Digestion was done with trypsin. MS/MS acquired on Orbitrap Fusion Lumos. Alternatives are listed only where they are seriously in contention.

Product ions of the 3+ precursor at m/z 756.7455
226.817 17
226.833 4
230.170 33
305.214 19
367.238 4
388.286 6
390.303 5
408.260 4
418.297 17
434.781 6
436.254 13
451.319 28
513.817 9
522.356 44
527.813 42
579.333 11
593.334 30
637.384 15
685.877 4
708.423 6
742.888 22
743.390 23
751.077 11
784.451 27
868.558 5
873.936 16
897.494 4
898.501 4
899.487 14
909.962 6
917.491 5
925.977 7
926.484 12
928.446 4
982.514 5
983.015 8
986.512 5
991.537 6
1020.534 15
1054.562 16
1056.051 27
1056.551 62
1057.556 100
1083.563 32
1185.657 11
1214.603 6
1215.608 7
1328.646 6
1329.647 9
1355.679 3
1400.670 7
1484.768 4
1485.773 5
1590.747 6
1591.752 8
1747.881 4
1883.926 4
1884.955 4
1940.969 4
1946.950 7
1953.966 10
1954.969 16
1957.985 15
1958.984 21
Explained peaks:
- y1, 451.319
- y2, 522.356
- y3, 637.384
- y4, 784.451
- y5, 899.487
- y6, 986.512
- y7, 1083.563
- y8, 1214.603
- y10, 1400.670
- b1, 436.254
- b2, 868.558
- b2 2+, 434.781
- b4 2+, 527.813
- b5, 1185.657
- b5 2+, 593.334
- b8, 1484.768
- b8 2+, 742.888
- b10 2+, 873.936
- a1, 408.260
- whole tag, 305.214
- b8 2+ 13C, 743.390
- y8 13C, 1215.608
- b8 13C, 1485.773
Likeliest peptide: [TMTpro]-MK[TMTpro]GEMPSDFDAK[TMTpro] (secure, 99%)
PTMs: a TMTpro tag on the N-terminus, a TMTpro tag on K2 and a TMTpro tag on K12
Chemical formula: C81[13C]21H165N17[15N]6O29S2
Calculated monoisotopic mass: 2267.2112 Da
Intensity explained: 42%
Bonds covered: 10 of 11
Order not fixed by the main ion series: G3-E4